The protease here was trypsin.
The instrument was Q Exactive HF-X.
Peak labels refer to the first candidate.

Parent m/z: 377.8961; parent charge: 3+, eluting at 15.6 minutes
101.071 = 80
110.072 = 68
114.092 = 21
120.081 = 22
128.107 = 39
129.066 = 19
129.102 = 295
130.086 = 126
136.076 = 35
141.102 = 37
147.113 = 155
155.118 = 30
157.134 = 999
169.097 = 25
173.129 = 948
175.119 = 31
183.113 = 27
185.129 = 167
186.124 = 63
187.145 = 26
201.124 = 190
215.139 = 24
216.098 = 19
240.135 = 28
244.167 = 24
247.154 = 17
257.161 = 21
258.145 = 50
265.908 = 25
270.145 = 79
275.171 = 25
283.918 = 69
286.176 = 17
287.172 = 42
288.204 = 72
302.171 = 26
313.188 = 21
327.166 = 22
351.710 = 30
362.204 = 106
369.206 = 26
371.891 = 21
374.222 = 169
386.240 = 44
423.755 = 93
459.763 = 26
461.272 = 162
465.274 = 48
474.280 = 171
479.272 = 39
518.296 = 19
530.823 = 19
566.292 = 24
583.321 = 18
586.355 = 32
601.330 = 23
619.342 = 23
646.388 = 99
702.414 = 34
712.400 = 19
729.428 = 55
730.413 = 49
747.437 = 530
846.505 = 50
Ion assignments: 147.113 -> y_1 | 275.171 -> y_2 | 362.204 -> y_3 | 461.272 -> y_4 | 646.388 -> y_5 | 747.437 -> y_6 | 374.222 -> y_6 2+ | 846.505 -> y_7 | 423.755 -> y_7 2+ | 474.280 -> y_8 2+ | 530.823 -> y_9 2+ | 185.129 -> b_2 | 286.176 -> b_3 | 129.102 -> y_1-H2O | 130.086 -> y_1-NH3 | 257.161 -> y_2-H2O | 258.145 -> y_2-NH3 | 729.428 -> y_6-H2O | 730.413 -> y_6-NH3 | 465.274 -> y_8-H2O 2+ | 157.134 -> a_2 | 371.891 -> precursor-H2O 3+ | 173.129 -> internal TV-CO | 183.113 -> internal TV-H2O | 187.145 -> internal IT-CO | 201.124 -> internal TV | 215.139 -> internal IT | 216.098 -> internal SQ | 287.172 -> internal TK(+57.02) | 302.171 -> internal TVT | 386.240 -> internal VTK(+57.02) | 101.071 -> Q immonium
Matches:
1. AITVTK(+57.02)VSQK, probability 75%
Neutral mass: 1130.666 Da